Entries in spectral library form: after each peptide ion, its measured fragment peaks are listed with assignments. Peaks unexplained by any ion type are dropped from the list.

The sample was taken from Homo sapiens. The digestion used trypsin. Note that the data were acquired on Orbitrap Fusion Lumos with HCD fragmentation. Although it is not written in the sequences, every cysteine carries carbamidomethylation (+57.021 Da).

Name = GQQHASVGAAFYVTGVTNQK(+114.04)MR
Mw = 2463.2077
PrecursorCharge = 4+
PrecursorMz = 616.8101
175.118 : 12 (y1+)
283.143 : 24 (int FY-CO)
306.160 : 13 (y2+)
311.140 : 21 (int FY)
418.703 : 12 (b9++)
446.230 : 14 (y6++)
454.224 : 12 (b10++)
524.271 : 12 (y8++)
548.298 : 20 (y3+)
574.796 : 41 (y9++)
609.277 : 18 (b6+)
624.328 : 19 (y10++)
676.355 : 21 (y4+)
690.340 : 16 (b7-H2O+)
705.868 : 15 (y11++)
765.362 : 16 (b8+)
790.399 : 38 (y5+)
836.402 : 42 (b9+)
891.446 : 100 (y6+)
907.439 : 57 (b10+)
990.514 : 12 (y7+)
1047.536 : 58 (y8+)
1054.504 : 27 (b11+)
1148.581 : 71 (y9+)
1247.661 : 12 (y10+)
$$$$
Confidence in the match: 99%

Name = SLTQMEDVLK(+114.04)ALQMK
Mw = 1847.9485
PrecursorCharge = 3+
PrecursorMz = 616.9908
173.128 : 100 (a2+)
201.123 : 31 (b2+)
230.114 : 29 (int TQ)
261.089 : 8 (int ME)
278.154 : 17 (y2+)
302.171 : 8 (b3+)
376.117 : 10 (int MED)
406.214 : 13 (y3+)
416.743 : 8 (y6++)
473.284 : 7 (y7++)
519.298 : 19 (y4+)
590.335 : 52 (y5+)
710.370 : 12 (y11++)
765.401 : 9 (y12-H2O++)
765.887 : 13 (y12-NH3++)
787.331 : 12 (b7-H2O+)
824.930 : 12 (y13++)
825.426 : 17 (y13++ iso1)
832.474 : 40 (y6+)
886.402 : 11 (b8-H2O+)
945.555 : 28 (y7+)
1159.653 : 17 (y9+)
1288.677 : 18 (y10+)
1419.740 : 24 (y11+)
$$$$
Confidence in the match: 99%

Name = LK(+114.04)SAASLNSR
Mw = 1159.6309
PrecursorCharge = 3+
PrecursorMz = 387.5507
158.092 : 12 (y1-NH3+)
175.119 : 33 (y1+)
262.151 : 17 (y2+)
359.167 : 10 (y3-NH3+)
376.195 : 100 (y3+)
489.279 : 35 (y4+)
576.313 : 28 (y5+)
647.340 : 9 (y6+)
672.363 : 12 (b6+)
$$$$
Confidence in the match: 99%